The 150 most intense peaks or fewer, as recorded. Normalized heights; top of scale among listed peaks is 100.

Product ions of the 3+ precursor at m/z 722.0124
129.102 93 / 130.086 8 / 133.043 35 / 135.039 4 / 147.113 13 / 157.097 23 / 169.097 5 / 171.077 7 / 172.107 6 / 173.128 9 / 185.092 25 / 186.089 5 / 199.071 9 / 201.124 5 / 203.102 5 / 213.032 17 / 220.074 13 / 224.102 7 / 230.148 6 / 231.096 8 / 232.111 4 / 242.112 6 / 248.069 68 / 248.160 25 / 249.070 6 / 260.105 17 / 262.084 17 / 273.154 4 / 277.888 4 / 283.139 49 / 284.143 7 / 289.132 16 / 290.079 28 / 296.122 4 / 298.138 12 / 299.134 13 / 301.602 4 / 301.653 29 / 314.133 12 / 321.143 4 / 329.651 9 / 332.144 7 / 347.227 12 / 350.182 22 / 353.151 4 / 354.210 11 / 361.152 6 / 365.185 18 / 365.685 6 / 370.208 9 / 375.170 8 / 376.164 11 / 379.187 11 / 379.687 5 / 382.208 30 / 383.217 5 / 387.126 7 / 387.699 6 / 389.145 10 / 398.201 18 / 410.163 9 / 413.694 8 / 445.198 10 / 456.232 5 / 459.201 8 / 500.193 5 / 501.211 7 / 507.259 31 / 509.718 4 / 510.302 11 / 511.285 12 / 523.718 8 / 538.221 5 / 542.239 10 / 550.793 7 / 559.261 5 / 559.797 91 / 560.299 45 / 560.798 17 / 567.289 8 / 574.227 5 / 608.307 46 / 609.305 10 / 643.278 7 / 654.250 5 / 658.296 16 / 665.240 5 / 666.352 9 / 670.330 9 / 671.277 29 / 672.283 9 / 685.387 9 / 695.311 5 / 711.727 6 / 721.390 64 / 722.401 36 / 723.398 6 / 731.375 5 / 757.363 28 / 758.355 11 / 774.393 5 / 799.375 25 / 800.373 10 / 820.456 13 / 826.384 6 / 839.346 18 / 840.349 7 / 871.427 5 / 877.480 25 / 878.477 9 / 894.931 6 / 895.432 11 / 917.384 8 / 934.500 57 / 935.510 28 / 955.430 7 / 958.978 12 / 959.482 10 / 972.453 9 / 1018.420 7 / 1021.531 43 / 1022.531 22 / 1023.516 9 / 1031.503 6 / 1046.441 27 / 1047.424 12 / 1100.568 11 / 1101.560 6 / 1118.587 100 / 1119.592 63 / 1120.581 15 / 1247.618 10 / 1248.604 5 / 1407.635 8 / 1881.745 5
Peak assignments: 147.113 = y1 +K, 248.160 = y2 +T, 347.227 = y3 +V, 507.259 = y4 +C(+57.02), 608.307 = y5 +T, 820.456 = y7 +VL, 877.480 = y8 +G, 934.500 = y9 +G, 1021.531 = y10 +S, 1118.587 = y11 +P, 559.797 = y11²⁺, 1247.618 = y12 +E, 894.931 = y17²⁺, 958.978 = y18²⁺ +K, 248.069 = b2 +SC(+57.02), 376.164 = b3 +K, 658.296 = b6 +PGQ, 329.651 = b6²⁺, 757.363 = b7 +V, 379.187 = b7²⁺, 459.201 = b8²⁺ +C(+57.02), 1046.441 = b9 +E, 523.718 = b9²⁺, 129.102 = y1-H2O, 130.086 = y1-NH3, 230.148 = y2-H2O, 1100.568 = y11-H2O, 550.793 = y11-H2O²⁺, 220.074 = a2, 157.097 = internal-GV, 173.128 = internal-VT-CO, 185.092 = internal-PS, 186.089 = internal-GQ, 201.124 = internal-VT, 224.102 = internal-PSG-H2O, 232.111 = internal-VC(+57.02)-CO, 242.112 = internal-PSG, 260.105 = internal-VC(+57.02), 262.084 = internal-TC(+57.02), 283.139 = internal-PGQ, 289.132 = internal-C(+57.02)K, 290.079 = internal-C(+57.02)E, 296.122 = internal-EPS-H2O, 299.134 = internal-PSGG, 314.133 = internal-EPS, 361.152 = internal-TC(+57.02)V, 375.170 = internal-LTC(+57.02), 382.208 = internal-PGQV, 389.145 = internal-VC(+57.02)E, 398.201 = internal-PSGGV, 511.285 = internal-PSGGVL, 542.239 = internal-PGQVC(+57.02), 671.277 = internal-PGQVC(+57.02)E, 133.043 = imm(C(cam)), 249.070 = b2 M+1, 284.143 = internal-PGQ M+1, 379.687 = b7²⁺ M+1, 560.299 = y11²⁺ M+1, 560.798 = y11²⁺ M+2, 609.305 = y5 M+1, 672.283 = internal-PGQVC(+57.02)E M+1, 878.477 = y8 M+1, 895.432 = y17²⁺ M+1, 935.510 = y9 M+1, 959.482 = y18²⁺ M+1, 1022.531 = y10 M+1, 1119.592 = y11 M+1
Call: SC(+57.02)KPGQVC(+57.02)EPSGGVLTC(+57.02)VTK
Certainty: 99%
Precursor mass error: +1.4 ppm; Matched intensity: 69%; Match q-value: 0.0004; Observed mass: 2163.015 Da; Residues whose order the peaks leave open: S1-C2, P4-Q6, V14-L15

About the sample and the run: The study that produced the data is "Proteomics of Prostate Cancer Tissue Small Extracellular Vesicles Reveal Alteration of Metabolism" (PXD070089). The sample comes from Mus musculus. sEVs isolated by ultracentrifugation with an iodixanol cushion; urea lysis, reduction and alkylation, acetone precipitation, trypsin digestion, C18 desalting; label-free LC-MS/MS on a Q Exactive HF. The protease here was trypsin. Which instrument and fragmentation? Q Exactive HF and HCD.